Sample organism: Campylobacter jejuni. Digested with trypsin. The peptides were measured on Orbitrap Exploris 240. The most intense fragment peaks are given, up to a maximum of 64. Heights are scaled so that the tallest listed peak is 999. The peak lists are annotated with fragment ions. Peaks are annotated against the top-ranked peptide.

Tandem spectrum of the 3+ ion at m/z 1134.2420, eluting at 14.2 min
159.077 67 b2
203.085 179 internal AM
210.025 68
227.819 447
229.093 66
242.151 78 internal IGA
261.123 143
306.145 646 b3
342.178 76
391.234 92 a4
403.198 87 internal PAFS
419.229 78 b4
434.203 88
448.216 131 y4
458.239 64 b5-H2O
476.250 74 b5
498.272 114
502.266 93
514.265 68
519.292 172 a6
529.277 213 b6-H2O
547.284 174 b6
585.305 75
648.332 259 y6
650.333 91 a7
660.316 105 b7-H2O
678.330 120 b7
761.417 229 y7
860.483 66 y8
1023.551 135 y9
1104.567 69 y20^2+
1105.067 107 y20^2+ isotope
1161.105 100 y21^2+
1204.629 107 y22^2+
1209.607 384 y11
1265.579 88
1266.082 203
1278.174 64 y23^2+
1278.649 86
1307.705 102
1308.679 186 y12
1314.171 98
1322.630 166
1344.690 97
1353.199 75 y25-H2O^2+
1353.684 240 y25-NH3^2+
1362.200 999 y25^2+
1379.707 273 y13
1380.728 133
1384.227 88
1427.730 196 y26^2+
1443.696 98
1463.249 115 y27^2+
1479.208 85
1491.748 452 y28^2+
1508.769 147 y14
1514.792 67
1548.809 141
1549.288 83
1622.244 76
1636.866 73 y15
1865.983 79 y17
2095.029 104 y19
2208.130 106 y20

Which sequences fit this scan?
TGFIGAMPAFSILNDTQKEAVGEYVISLSRGE
How sure: confident, 99%

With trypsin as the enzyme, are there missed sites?
2 missed: after K18 and R30.